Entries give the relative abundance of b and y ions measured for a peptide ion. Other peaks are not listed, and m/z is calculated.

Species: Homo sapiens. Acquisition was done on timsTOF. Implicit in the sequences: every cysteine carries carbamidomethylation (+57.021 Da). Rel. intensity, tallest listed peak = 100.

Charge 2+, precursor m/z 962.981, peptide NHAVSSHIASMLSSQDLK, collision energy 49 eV
375.224 : 61 y3;
422.215 : 89 b4;
509.247 : 48 b5;
590.314 : 36 y5;
677.346 : 44 y6;
733.338 : 36 b7;
790.430 : 100 y7;
846.422 : 41 b8;
1004.491 : 55 b10;
1079.540 : 31 y10;
1135.531 : 61 b11;
1329.683 : 42 y12

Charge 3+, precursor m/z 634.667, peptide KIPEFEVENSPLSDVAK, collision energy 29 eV
365.211 : 64 y7(2+);
408.727 : 81 y8(2+);
465.748 : 48 y9(2+);
468.282 : 42 b4;
486.755 : 48 b8(2+);
519.277 : 24 y5;
530.269 : 100 y10(2+);
543.777 : 42 b9(2+);
632.361 : 33 y6;
729.414 : 27 y7;
744.393 : 57 b6;
816.446 : 16 y8;
830.907 : 40 y15(2+);
843.461 : 15 b7;
930.489 : 27 y9;
1173.579 : 28 b10

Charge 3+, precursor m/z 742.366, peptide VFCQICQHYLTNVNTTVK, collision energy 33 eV
407.175 : 33 b3;
535.233 : 50 b4;
537.236 : 100 b8(2+);
562.320 : 29 y5;
618.768 : 48 b9(2+);
645.346 : 24 y11(2+);
648.317 : 34 b5;
675.310 : 54 b10(2+);
789.391 : 53 y13(2+);
845.933 : 71 y14(2+);
876.479 : 26 y8;
909.962 : 23 y15(2+);
989.563 : 15 y9;
989.977 : 68 y16(2+);
990.459 : 66 b16(2+);
1063.511 : 70 y17(2+)

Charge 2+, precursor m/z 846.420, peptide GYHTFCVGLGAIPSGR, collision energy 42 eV
358.151 : 44 b3;
416.225 : 100 y4;
600.346 : 33 y6;
606.267 : 42 b5;
657.368 : 32 y7;
770.452 : 56 y8;
827.473 : 74 y9;
865.366 : 17 b7;
922.388 : 68 b8;
926.542 : 59 y10;
1035.472 : 43 b9;
1086.572 : 28 y11;
1233.641 : 43 y12;
1276.614 : 40 b12

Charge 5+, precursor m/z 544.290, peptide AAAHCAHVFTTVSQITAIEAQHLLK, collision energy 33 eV
409.690 : 33 b8(2+);
709.436 : 36 y6;
719.304 : 100 b7;
818.373 : 95 b8;
838.478 : 36 y7;
951.562 : 77 y8;
965.441 : 15 b9

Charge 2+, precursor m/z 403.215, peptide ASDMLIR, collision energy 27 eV
274.103 : 53 b3;
288.203 : 38 y2;
401.287 : 100 y3;
532.328 : 100 y4;
631.312 : 21 b6;
647.354 : 72 y5;
734.387 : 37 y6

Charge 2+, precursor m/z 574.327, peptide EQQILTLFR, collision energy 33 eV
258.108 : 9 b2;
322.187 : 21 y2;
386.167 : 15 b3;
435.271 : 20 y3;
499.251 : 16 b4;
536.319 : 63 y4;
649.403 : 100 y5;
762.487 : 28 y6;
826.467 : 8 b7;
890.546 : 43 y7;
973.535 : 6 b8

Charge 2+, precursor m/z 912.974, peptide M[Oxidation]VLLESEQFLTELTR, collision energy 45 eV
247.111 : 47 b2;
360.195 : 100 b3;
389.251 : 49 y3;
518.293 : 98 y4;
602.322 : 55 b5;
619.341 : 33 y5;
732.425 : 65 y6;
818.396 : 64 b7;
879.493 : 63 y7;
1007.552 : 22 y8;
1136.595 : 89 y9;
1223.627 : 23 y10;
1307.655 : 10 b11;
1352.669 : 17 y11;
1465.753 : 30 y12

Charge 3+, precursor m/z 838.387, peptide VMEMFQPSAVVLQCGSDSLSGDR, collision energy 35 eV
360.159 : 24 b3;
434.199 : 23 y4;
491.199 : 48 b4;
527.217 : 58 y10(2+);
547.283 : 39 y5;
591.246 : 63 y11(2+);
634.315 : 25 y6;
638.268 : 44 b5;
647.788 : 38 y12(2+);
697.322 : 37 y13(2+);
749.342 : 15 y7;
766.326 : 39 b6;
836.374 : 35 y8;
874.418 : 100 y17(2+);
893.396 : 30 y9;
1021.448 : 20 b9;
1053.427 : 5 y10;
1120.517 : 43 b10;
1181.485 : 28 y11;
1219.585 : 21 b11

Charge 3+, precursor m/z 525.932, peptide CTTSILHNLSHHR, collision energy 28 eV
175.119 : 33 y1;
312.178 : 56 y2;
363.133 : 13 b3;
407.200 : 33 b7(2+);
449.237 : 30 y3;
450.165 : 7 b4;
450.731 : 43 y7(2+);
507.273 : 31 y8(2+);
536.269 : 53 y4;
563.249 : 29 b5;
563.815 : 33 y9(2+);
607.331 : 45 y10(2+);
649.353 : 47 y5;
657.855 : 100 y11(2+);
676.333 : 29 b6;
708.379 : 63 y12(2+);
763.396 : 40 y6;
813.392 : 3 b7;
900.455 : 30 y7;
927.435 : 11 b8;
1013.539 : 16 y8;
1040.519 : 13 b9;
1127.551 : 4 b10;
1213.655 : 13 y10

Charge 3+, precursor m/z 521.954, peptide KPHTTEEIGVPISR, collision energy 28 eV
236.648 : 77 y4(2+);
262.151 : 56 y2;
347.680 : 70 b6(2+);
375.235 : 13 y3;
468.743 : 100 b8(2+);
472.288 : 79 y4;
565.309 : 40 b5;
571.356 : 38 y5;
628.378 : 50 y6;
694.352 : 38 b6;
695.372 : 44 b13(2+);
741.462 : 42 y7;
823.394 : 40 b7;
993.500 : 34 b9

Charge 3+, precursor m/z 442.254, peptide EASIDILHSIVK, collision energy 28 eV
288.119 : 55 b3;
446.297 : 51 y4;
462.779 : 66 y8(2+);
519.321 : 79 y9(2+);
562.837 : 19 y10(2+);
583.356 : 100 y5;
598.356 : 70 y11(2+);
696.440 : 35 y6;
809.524 : 8 y7;
924.551 : 20 y8

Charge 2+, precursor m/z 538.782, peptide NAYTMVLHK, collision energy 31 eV
284.172 : 71 y2;
349.151 : 27 b3;
397.256 : 77 y3;
450.198 : 49 b4;
496.324 : 51 y4;
627.365 : 100 y5;
728.412 : 41 y6;
891.476 : 96 y7;
962.513 : 22 y8

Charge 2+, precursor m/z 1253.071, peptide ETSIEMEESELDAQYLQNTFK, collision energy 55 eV
509.272 : 35 y4;
560.256 : 83 b5;
637.330 : 59 y5;
691.297 : 80 b6;
750.414 : 11 y6;
820.339 : 24 b7;
913.478 : 58 y7;
949.382 : 100 b8;
1041.536 : 38 y8;
1165.457 : 60 b10;
1340.684 : 11 y11